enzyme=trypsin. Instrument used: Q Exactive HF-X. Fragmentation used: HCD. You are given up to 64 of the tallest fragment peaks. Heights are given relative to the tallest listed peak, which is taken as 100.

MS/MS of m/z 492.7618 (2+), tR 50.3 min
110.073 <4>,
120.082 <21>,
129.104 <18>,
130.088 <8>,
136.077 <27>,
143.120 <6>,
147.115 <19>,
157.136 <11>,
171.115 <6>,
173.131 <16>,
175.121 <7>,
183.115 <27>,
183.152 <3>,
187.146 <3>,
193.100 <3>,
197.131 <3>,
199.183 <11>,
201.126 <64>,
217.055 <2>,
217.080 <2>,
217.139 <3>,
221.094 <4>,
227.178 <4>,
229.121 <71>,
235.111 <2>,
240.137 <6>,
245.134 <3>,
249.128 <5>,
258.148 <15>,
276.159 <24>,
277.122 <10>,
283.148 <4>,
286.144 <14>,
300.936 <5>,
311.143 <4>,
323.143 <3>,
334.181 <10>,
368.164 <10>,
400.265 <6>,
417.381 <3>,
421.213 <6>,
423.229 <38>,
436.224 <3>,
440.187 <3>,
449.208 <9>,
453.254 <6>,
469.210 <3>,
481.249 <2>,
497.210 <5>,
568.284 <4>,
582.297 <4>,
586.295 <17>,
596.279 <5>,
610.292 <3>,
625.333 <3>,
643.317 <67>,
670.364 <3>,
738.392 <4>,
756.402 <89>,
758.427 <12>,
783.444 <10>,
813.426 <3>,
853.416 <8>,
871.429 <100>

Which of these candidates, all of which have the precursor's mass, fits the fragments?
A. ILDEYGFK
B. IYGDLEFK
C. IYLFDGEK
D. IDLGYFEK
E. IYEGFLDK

Answer: D

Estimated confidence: 99%
Ion assignments: 871.429 y7+; 756.402 y6+; 229.121 b2+; 643.317 y5+; 201.126 a2+; 423.229 y3+; 136.077 imm(Y); 276.159 y2+; 120.082 imm(F); 147.115 y1+; 129.104 y1-H2O+; 586.295 y4+; 258.148 y2-H2O+; 286.144 int. DLG; 277.122 int. FE; 368.164 int. GYF; 334.181 int. LGY; 449.208 int. DLGY; 853.416 y7-H2O+; 130.088 y1-NH3+; 171.115 int. LG; 143.120 int. LG-CO; 249.128 int. FE-CO; 497.210 int. GYFE; 568.284 y4-H2O+; 311.143 int. YF; 738.392 y6-H2O+; 283.148 int. YF-CO; 221.094 int. GY; 440.187 int. YFE; 193.100 int. GY-CO; 481.249 int. LGYF